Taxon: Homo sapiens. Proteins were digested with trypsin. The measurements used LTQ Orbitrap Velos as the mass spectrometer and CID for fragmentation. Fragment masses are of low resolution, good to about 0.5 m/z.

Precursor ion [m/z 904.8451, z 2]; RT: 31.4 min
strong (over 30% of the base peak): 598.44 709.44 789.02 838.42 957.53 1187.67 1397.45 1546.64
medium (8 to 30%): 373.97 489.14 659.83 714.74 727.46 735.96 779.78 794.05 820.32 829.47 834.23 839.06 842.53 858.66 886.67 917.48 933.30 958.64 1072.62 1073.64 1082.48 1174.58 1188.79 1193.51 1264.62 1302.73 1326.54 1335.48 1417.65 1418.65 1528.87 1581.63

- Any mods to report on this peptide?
  Negative.

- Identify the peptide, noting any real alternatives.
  {"VKLAADEDDDDDDEED": 0.99}

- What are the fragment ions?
  1082.48: y9; 1326.54: y11; 1397.45: y12; 1581.63: y14; 598.44: b6; 727.46: b7; 842.53: b8; 957.53: b9; 1072.62: b10; 1187.67: b11; 1302.73: b12; 1417.65: b13; 1546.64: b14; 838.42: b15²⁺; 489.14: y4-H2O; 834.23: y7-H2O; 709.44: b7-H2O or b13²⁺; 1188.79: b11 isotope; 1418.65: b13 isotope

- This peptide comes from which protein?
  Nucleophosmin (NPM1, P06748), residues 156 to 171.

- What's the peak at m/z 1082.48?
  For m/z 1082.48, the assignment is y9: the last 9 residues (DDDDDDEED), charge 1+.

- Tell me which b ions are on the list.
  b6, b7, b8, b9, b10, b11, b12, b13, b14 and b15.

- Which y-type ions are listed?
  y9, y11, y12 and y14.